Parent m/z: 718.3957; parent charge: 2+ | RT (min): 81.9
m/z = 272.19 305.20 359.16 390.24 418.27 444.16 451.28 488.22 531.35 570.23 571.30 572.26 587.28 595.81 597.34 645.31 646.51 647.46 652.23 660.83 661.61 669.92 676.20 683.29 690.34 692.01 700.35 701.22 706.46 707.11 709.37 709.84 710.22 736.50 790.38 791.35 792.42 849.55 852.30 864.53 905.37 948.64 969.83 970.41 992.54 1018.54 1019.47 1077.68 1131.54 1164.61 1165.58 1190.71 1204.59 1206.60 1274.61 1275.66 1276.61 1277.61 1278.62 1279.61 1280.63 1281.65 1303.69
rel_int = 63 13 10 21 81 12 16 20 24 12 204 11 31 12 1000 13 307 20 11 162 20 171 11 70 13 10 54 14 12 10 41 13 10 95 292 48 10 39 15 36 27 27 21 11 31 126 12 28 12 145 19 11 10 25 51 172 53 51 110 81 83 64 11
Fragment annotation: 272.19 = y2 +RP, 790.38 = y7, 905.37 = y8 +D, 1018.54 = y9 +L, 418.27 = b1 +[TMTpro]-I, 531.35 = b2 +L, 646.51 = b3 +D, 864.53 = b5 +AF, 992.54 = b6 +Q, 1164.61 = b8 +GD, 660.83 = b9^2 +R, 390.24 = a1, 709.37 = parent-H2O^2, 647.46 = b3+i, 791.35 = y7+i, 1019.47 = y9+i, 1165.58 = b8+i
Assignment: [TMTpro]-ILDAFQGDRP, probability 0.99
Modifications: a TMTpro tag on the N-terminus | Monoisotopic mass: 1434.7792 Da | Explained intensity: 35% | Cleavages seen: 7 of 9 | From protein: Putative periplasmic protein kinase ArgK and related GTPases of G3E family (KY5_0407, A0A291Q1P8) | Protein positions: 321-330 | Protein's organism: Streptomyces formicae | Residues the ladder does not order: A4-F5, G7-D8

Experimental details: The analysed material came from Streptomyces formicae. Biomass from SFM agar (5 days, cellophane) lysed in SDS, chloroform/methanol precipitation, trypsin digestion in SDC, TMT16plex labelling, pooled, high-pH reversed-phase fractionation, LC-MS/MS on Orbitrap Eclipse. Conditions of this sample: material: whole-cell biomass; medium: SFM agar; time: 5 days growth. Proteins were digested with trypsin. Setup: Orbitrap Eclipse, CID. The fragment scans are low resolution (about ±0.5 m/z).